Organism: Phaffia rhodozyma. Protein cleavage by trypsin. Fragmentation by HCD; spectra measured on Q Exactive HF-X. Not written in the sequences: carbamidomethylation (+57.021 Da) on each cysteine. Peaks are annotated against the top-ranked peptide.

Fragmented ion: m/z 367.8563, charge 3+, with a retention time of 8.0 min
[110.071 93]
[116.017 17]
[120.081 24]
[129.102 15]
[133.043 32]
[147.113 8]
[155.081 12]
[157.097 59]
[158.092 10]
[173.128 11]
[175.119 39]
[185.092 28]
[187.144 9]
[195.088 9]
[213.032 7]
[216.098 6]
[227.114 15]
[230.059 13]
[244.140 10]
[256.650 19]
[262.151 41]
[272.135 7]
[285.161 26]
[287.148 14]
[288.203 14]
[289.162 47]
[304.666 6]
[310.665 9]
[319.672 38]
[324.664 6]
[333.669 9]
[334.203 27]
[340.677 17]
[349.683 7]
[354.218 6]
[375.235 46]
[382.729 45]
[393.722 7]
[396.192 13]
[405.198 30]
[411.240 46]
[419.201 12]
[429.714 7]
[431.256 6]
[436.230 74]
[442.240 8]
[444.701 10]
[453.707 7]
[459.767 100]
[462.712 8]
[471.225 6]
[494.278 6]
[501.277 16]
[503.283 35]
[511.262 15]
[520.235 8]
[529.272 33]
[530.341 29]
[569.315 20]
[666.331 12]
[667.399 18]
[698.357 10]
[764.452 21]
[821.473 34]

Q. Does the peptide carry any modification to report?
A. No, none to report.

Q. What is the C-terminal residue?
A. R, that is, arginine.

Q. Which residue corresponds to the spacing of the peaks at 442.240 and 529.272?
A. The gap comes to 87.032. The residue that fits is serine (S), residue mass 87.032.

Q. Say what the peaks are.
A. 110.071 H immonium | 436.230 y4 | 289.162 y3 | 175.119 y1 | 529.272 b5 | 120.081 F immonium | 501.277 a5 | 227.114 b2-NH3 | 511.262 b5-H2O | 287.148 y5++ | 419.201 y4-NH3 | 666.331 b6 | 158.092 y1-NH3 | 244.140 b2 | 333.669 b6++ | 442.240 b4 | 429.714 y8++ | 272.135 y3-NH3 | 324.664 b6-H2O++

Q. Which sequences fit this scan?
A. SRPTSHFGGR
Match probability: 0.99
Other contenders: none close

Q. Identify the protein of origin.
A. GATA-4/5/6 transcription factors (A0A0F7SIR1), residues 50 to 59.

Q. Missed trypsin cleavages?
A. None were missed.

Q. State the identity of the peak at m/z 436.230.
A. m/z 436.230 is due to y4, that is, the last 4 residues (FGGR), charge 1+.